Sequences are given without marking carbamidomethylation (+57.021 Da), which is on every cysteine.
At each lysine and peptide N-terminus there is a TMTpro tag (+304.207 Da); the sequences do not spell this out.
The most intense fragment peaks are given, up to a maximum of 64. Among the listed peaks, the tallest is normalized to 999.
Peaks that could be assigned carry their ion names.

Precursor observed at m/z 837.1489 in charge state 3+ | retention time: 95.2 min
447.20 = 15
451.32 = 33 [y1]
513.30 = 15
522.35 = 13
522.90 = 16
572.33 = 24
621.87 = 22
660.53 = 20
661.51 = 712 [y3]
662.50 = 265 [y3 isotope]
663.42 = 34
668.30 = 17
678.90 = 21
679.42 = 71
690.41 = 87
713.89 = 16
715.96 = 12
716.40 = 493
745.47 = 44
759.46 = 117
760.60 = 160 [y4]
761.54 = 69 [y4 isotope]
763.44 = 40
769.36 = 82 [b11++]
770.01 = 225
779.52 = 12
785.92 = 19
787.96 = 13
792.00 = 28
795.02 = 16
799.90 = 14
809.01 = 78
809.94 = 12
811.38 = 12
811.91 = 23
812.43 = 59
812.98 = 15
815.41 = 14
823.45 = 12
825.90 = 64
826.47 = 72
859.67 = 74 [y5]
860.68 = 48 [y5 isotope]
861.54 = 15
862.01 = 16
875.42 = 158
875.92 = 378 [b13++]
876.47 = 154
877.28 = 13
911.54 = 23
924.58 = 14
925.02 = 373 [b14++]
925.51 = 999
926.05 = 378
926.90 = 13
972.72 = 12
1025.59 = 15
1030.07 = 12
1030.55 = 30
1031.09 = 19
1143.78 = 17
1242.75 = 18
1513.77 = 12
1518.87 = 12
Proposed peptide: HNVDAAIYFSDIVVPLK - 0.99
Mods: only the fixed ones
Chemical formula: C105[13C]14H187N23[15N]4O31
Monoisotopic mass: 2508.4237 Da
Precursor error: +0.4 ppm
Measured neutral mass: 2508.425 Da
Residues the ladder does not order: H1-D11, P15-L16

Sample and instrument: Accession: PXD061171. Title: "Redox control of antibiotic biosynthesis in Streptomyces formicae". Sample organism: Streptomyces formicae. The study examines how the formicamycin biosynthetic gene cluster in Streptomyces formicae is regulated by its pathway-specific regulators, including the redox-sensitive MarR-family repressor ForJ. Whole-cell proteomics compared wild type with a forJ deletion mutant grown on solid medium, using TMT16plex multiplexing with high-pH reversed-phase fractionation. Experimental condition: material: whole-cell biomass; medium: SFM agar; time: 5 days growth. Protease for the digest: trypsin. The fragmentation method was CID, and the measurements were made on Orbitrap Eclipse. Expect fragment mass errors of up to 0.5 m/z.